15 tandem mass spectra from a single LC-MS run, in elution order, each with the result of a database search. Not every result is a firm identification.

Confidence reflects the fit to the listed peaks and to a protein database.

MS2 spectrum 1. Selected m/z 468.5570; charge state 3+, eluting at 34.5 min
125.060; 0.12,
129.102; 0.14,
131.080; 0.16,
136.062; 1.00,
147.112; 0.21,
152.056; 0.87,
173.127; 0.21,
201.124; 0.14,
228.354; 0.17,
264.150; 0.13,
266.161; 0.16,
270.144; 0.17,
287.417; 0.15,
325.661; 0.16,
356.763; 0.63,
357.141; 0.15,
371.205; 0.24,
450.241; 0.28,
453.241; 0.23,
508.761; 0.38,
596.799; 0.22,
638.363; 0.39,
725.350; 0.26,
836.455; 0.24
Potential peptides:
1) ISAES(ph)PTGLPSHK - 0.98
PTMs: phosphorylation on S5 | Molecular formula: C57H95N16O23P | Calculated mass: 1402.6494 Da | Precursor mass error: -0.1 ppm | Share of listed intensity explained: 40% | Backbone bonds with an ion: 5 of 12
Identified fragments: 147.112 [y1], 371.205 [y3], 638.363 [y6], 836.455 [y8], 201.124 [b2], 129.102 [y1-18], 266.161 [y2-18], 450.241 [y4-18], 453.241 [y9-98^2+], 596.799 [y12-98^2+], 725.350 [b8-98], 173.127 [a2]

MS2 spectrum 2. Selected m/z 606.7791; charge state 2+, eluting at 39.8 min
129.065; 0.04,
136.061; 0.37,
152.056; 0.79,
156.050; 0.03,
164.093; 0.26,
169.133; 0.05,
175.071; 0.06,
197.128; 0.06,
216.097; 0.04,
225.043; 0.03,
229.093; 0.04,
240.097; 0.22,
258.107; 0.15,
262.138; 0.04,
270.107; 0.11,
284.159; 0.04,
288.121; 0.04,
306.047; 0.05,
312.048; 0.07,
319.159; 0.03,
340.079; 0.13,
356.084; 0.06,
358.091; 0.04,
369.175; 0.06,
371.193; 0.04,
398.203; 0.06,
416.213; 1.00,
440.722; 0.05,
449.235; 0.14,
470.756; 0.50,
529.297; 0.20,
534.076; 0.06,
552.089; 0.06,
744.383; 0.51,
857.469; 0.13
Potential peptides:
1) SST(ph)LSQLPGDK - 0.80
2) S(ph)STLSQLPGDK - 0.10
3) SS(ph)TLSQLPGDK - 0.05
Identified fragments, taking the likeliest candidate: 262.138 [y2], 319.159 [y3], 416.213 [y4], 529.297 [y5], 744.383 [y7], 857.469 [y8], 175.071 [b2], 356.084 [b3], 398.203 [y4-18], 470.756 [y9-98^2+], 258.107 [b3-98], 371.193 [b4-98], 216.097 [internal-SQ], 270.107 [internal-PGD]

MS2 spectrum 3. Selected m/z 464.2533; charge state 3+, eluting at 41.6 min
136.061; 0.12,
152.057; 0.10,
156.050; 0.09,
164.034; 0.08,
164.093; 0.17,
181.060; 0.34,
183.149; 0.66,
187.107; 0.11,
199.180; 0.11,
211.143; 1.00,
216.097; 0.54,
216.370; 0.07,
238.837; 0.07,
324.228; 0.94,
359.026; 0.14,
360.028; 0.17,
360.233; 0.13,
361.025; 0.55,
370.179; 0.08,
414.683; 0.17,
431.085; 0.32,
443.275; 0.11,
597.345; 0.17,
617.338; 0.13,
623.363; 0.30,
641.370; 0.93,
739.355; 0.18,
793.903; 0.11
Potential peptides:
1) SQPLLIPTT(ph)GRK - 0.80
2) SQPLLIPT(ph)TGRK - 0.10
Identified fragments, taking the likeliest candidate: 360.233 [y3], 739.355 [y6], 370.179 [y6^2+], 216.097 [b2], 443.275 [y4-98], 641.370 [y6-98], 324.228 [internal-PLL]

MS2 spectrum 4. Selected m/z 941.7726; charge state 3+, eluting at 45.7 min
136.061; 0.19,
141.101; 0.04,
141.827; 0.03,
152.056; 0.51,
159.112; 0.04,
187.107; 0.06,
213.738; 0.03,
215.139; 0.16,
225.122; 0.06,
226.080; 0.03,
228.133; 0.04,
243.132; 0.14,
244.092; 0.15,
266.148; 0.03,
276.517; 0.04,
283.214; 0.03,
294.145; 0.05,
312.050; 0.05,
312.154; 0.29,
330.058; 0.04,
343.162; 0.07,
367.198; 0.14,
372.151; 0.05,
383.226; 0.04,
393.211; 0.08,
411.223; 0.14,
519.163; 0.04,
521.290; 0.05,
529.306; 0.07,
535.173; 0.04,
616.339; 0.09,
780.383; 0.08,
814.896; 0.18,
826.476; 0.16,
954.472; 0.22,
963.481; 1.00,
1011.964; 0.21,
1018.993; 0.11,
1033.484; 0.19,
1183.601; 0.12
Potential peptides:
1) ELSVQDQPSLS(ph)PTSLQNSSSHTTTAK - 0.55
Identified fragments: 521.290 [y5], 1033.484 [y10], 780.383 [y15^2+], 243.132 [b2], 814.896 [y16-98^2+], 963.481 [y19-98^2+], 225.122 [b2-18], 312.154 [b3-18], 411.223 [b4-18], 215.139 [a2], 159.112 [internal-SV-28], 187.107 [internal-SV], 228.133 [internal-VQ], 244.092 [internal-QD], 343.162 [internal-VQD], 372.151 [internal-QDQ]

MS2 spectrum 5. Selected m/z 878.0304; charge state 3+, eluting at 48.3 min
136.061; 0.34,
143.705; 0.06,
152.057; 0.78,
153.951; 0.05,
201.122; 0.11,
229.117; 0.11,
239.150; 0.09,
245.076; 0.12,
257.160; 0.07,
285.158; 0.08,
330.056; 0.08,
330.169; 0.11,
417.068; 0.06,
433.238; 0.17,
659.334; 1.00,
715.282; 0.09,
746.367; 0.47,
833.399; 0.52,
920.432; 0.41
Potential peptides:
1) GLNTS(ph)QESDDDILDESSSPEGTQK - 0.35
2) GLNTSQES(ph)DDDILDESSSPEGTQK - 0.35
3) GLNT(ph)SQESDDDILDESSSPEGTQK - 0.20
Identified fragments, taking the likeliest candidate: 433.238 [y4], 659.334 [y6], 330.169 [y6^2+], 746.367 [y7], 833.399 [y8], 920.432 [y9], 285.158 [b3], 257.160 [a3], 201.122 [internal-DI-28], 229.117 [internal-DI], 245.076 [internal-DE]

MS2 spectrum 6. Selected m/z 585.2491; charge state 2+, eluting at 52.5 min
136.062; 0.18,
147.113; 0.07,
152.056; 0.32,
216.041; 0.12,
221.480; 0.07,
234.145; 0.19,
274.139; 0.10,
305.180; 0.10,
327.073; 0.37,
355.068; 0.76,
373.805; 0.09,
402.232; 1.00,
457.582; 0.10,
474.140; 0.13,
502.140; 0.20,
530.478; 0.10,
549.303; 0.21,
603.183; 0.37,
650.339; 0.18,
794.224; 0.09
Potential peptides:
1) EY(ph)FTFPASK - 0.99
PTMs: phosphorylation on Y2 | Molecular formula: C53H73N10O18P | Calculated mass: 1168.4842 Da | Precursor mass error: -0.5 ppm | Share of listed intensity explained: 67% | Backbone bonds with an ion: 6 of 8
Identified fragments: 147.113 [y1], 234.145 [y2], 305.180 [y3], 402.232 [y4], 549.303 [y5], 650.339 [y6], 355.068 [b2-18], 502.140 [b3-18], 603.183 [b4-18], 216.041 [immonium Y(ph)]

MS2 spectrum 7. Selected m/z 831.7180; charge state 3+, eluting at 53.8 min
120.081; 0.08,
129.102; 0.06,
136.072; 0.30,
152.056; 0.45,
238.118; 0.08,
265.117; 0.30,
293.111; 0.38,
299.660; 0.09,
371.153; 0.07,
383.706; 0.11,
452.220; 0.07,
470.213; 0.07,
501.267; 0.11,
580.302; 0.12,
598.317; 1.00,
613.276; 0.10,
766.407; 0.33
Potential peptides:
1) YETPSDAIEVISPASS(ph)PAPPQEK - 0.30
2) YETPSDAIEVIS(ph)PASSPAPPQEK - 0.15
3) YETPSDAIEVISPAS(ph)SPAPPQEK - 0.10
Identified fragments, taking the likeliest candidate: 501.267 [y4], 598.317 [y5], 299.660 [y5^2+], 766.407 [y7], 383.706 [y7^2+], 293.111 [b2], 129.102 [y1-18], 580.302 [y5-18], 265.117 [a2], 371.153 [internal-PSDA], 613.276 [internal-PSDAIE], 136.072 [immonium Y]

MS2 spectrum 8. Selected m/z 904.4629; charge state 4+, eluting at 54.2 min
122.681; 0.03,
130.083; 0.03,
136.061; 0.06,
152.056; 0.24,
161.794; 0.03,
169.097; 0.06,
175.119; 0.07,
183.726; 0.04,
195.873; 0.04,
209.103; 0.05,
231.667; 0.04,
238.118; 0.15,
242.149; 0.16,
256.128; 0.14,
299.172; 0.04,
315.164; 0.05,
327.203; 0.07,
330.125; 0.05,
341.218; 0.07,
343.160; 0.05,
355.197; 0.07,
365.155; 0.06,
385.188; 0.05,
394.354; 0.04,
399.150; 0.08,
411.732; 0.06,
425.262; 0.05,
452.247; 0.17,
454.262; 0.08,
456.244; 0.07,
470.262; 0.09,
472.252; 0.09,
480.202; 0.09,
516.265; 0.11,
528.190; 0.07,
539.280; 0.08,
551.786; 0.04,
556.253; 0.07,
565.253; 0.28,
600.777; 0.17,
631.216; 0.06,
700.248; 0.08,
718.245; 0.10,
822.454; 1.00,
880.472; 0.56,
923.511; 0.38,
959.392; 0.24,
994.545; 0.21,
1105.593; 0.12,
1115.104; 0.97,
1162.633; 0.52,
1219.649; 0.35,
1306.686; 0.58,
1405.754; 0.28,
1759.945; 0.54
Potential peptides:
1) AHSS(ph)PASLQLGAVSPGTLTPTGVVSGPAATPTAQHLR - 0.70
2) AHS(ph)SPASLQLGAVSPGTLTPTGVVSGPAATPTAQHLR - 0.25
Identified fragments, taking the likeliest candidate: 175.119 [y1], 425.262 [y3], 822.454 [y7], 411.732 [y7^2+], 923.511 [y8], 994.545 [y9], 1162.633 [y11], 1219.649 [y12], 1306.686 [y13], 1405.754 [y14], 1759.945 [y18], 880.472 [y18^2+], 1115.104 [y23^2+], 209.103 [b2], 631.216 [b6], 959.392 [b9], 480.202 [b9^2+], 565.253 [b11^2+], 600.777 [b12^2+], 365.155 [b4-98], 700.248 [b7-18], 516.265 [b11-98^2+], 556.253 [b11-18^2+], 551.786 [b12-98^2+], 169.097 [internal-PA], 238.118 [internal-PAS-18], 242.149 [internal-LQ], 256.128 [internal-PAS], 299.172 [internal-QLG], 315.164 [internal-GAVS], 341.218 [internal-LGAV], 343.160 [internal-SPGT], 355.197 [internal-AVSP], 454.262 [internal-PTGVV], 470.262 [internal-PGTLT], 539.280 [internal-PAATPT]

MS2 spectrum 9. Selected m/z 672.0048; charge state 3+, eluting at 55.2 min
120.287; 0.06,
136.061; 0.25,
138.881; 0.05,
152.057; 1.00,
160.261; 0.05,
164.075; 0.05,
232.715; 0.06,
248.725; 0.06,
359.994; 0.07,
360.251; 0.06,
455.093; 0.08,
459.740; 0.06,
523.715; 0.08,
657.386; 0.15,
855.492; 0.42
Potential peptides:
1) S(ph)PASPLNNQGIPTPAQLTK - 0.35
2) SPAS(ph)PLNNQGIPTPAQLTK - 0.20
Identified fragments, taking the likeliest candidate: 657.386 [y6], 855.492 [y8]

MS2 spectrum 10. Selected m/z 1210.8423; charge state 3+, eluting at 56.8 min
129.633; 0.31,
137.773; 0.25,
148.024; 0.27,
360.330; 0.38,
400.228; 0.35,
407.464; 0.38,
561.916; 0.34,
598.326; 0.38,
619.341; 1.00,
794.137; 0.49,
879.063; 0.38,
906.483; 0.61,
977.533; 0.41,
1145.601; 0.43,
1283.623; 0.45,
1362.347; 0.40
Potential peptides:
1) ENGTSDESSSEQAAFNC(cam)FAQASS(ph)PAASTVGTSNLK - 0.35
2) ENGTSDESSSEQAAFNC(cam)FAQAS(ph)SPAASTVGTSNLK - 0.15
Identified fragments, taking the likeliest candidate: 619.341 [y6], 906.483 [y9], 977.533 [y10], 1145.601 [y12]

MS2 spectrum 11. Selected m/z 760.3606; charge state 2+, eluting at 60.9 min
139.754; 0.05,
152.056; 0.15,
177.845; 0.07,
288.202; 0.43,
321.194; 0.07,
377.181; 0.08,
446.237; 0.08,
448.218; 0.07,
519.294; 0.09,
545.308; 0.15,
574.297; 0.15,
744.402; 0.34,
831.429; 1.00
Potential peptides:
1) (pyro)-QITS(ph)PVSGINGDIR - 0.80
2) (pyro)-QIT(ph)SPVSGINGDIR - 0.10
Identified fragments, taking the likeliest candidate: 288.202 [y2], 574.297 [y5], 744.402 [y7], 831.429 [y8]

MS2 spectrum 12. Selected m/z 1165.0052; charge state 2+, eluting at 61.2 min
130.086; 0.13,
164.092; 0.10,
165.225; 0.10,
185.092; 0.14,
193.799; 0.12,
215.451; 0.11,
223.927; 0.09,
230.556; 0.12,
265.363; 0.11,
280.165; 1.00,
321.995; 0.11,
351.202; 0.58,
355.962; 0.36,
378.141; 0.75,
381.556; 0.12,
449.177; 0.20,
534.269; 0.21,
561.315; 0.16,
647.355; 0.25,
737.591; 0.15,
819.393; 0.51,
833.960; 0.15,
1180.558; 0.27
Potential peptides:
1) S(ph)PLAPSEGAGSDVFDGDLGMGAAK - 0.90
PTMs: phosphorylation on S1 | Molecular formula: C95H150N25O39PS | Calculated mass: 2327.9981 Da | Precursor mass error: -1.0 ppm | Share of listed intensity explained: 69% | Backbone bonds with an ion: 6 of 23
Identified fragments: 534.269 [y6], 647.355 [y7], 819.393 [y9], 1180.558 [y12], 378.141 [b3], 449.177 [b4], 130.086 [y1-17], 280.165 [b3-98], 351.202 [b4-98], 185.092 [internal-PS]

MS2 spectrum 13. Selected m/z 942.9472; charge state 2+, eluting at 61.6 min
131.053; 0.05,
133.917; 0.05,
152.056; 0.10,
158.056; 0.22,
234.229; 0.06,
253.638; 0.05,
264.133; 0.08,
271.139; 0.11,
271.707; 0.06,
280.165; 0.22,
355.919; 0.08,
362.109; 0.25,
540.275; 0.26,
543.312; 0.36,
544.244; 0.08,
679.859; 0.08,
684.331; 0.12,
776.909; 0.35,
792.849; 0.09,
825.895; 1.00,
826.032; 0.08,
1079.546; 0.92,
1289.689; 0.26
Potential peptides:
1) FSPPS(ph)PLPQAVFSTSSR - 0.90
PTMs: phosphorylation on S5 | Molecular formula: C82H126N21O28P | Calculated mass: 1883.8819 Da | Precursor mass error: -1.1 ppm | Share of listed intensity explained: 66% | Backbone bonds with an ion: 4 of 16
Identified fragments: 684.331 [y6], 1079.546 [y10], 540.275 [y10^2+], 1289.689 [y12], 825.895 [y15^2+], 679.859 [y13-98^2+], 776.909 [y15-98^2+], 362.109 [internal-PPS(ph)]

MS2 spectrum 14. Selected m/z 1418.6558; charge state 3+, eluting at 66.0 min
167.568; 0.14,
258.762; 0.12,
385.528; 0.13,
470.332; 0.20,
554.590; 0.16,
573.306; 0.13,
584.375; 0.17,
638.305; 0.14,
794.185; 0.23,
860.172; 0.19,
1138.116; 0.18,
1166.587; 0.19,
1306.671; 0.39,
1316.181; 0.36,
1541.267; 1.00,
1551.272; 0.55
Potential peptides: none found

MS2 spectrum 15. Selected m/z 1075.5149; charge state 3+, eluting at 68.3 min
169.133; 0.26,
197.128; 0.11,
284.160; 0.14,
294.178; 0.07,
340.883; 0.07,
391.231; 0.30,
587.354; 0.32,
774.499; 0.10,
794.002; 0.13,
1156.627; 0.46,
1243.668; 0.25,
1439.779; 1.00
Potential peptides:
1) VLQESADMS(ph)PASSTTSLPVSPLTEEPVPFK - 0.30
2) VLQES(ph)ADMSPASSTTSLPVSPLTEEPVPFK - 0.05
3) VLQESADMSPAS(ph)STTSLPVSPLTEEPVPFK - 0.05
4) VLQESADMSPASS(ph)TTSLPVSPLTEEPVPFK - 0.05
Identified fragments, taking the likeliest candidate: 294.178 [y2], 391.231 [y3], 587.354 [y5], 1156.627 [y10], 1243.668 [y11], 1439.779 [y13], 169.133 [internal-PV-28], 197.128 [internal-PV], 284.160 [internal-PVS]

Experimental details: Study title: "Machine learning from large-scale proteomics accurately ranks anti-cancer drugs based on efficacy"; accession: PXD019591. The sample material stems from Homo sapiens. Urea lysis, trypsin digestion, Oasis HLB desalting, TiO2 phosphopeptide enrichment; LC-MS/MS on Dionex UltiMate 3000 with Q Exactive Plus, 60 min gradient, data-dependent HCD acquisition. Sample conditions: material: cancer cell line. Digestion: trypsin. What were the spectra measured on? Q Exactive Plus.